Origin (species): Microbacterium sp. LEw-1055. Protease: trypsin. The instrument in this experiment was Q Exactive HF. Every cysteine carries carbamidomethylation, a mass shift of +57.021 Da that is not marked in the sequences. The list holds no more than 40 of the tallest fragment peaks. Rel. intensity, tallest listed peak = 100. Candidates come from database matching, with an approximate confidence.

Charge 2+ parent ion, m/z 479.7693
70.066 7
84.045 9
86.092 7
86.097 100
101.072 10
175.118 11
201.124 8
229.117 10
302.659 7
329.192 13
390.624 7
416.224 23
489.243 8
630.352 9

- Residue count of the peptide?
  Residues: 9.

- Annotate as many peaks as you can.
    70.066 P immonium
  84.045 Q-NH3 immonium
  86.097 L/I immonium
  101.072 Q immonium
  175.118 y(1)
  201.124 b(2)
  329.192 y(3)
  416.224 y(4)

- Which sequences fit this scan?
  LSQTLSPGR
Assignment confidence: firm
Competing matches: none close

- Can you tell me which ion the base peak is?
  At m/z 86.097 the ion is L/I immonium, which denotes the immonium ion of leucine or isoleucine.

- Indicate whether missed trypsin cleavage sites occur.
  Count: 0.